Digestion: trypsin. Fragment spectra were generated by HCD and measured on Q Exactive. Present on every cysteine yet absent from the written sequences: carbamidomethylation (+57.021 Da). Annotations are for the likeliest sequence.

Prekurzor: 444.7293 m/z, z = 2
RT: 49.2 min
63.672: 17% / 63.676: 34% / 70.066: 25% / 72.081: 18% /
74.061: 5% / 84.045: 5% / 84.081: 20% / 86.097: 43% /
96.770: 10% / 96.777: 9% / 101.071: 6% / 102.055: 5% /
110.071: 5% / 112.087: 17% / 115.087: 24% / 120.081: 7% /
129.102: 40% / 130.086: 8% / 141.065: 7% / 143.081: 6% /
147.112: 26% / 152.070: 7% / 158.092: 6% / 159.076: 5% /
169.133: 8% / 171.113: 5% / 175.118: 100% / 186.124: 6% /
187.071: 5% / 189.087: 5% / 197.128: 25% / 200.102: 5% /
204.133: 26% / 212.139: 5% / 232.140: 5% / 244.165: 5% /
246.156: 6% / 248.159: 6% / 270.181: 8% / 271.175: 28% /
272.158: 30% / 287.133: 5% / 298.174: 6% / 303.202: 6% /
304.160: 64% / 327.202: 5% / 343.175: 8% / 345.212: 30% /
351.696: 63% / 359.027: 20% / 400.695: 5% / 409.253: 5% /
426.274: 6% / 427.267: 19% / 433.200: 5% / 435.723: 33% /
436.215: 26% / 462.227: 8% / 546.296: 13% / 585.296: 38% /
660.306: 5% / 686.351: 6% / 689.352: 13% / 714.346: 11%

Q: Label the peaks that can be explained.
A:
y1	175.118
y2	304.160
y3	433.200
y5++	351.696
b2	187.071
b3	343.175
b5	585.296
b6	714.346
y1-NH3	158.092
y2-NH3	287.133
y6-NH3++	400.695
a2	159.076
parent-H2O++	435.723
parent-NH3++	436.215
immonium E-H2O	84.045
immonium L/I	86.097
immonium E	102.055
immonium R-NH3	112.087

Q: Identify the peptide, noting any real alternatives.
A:
1) ADRLEER (prob. 0.98)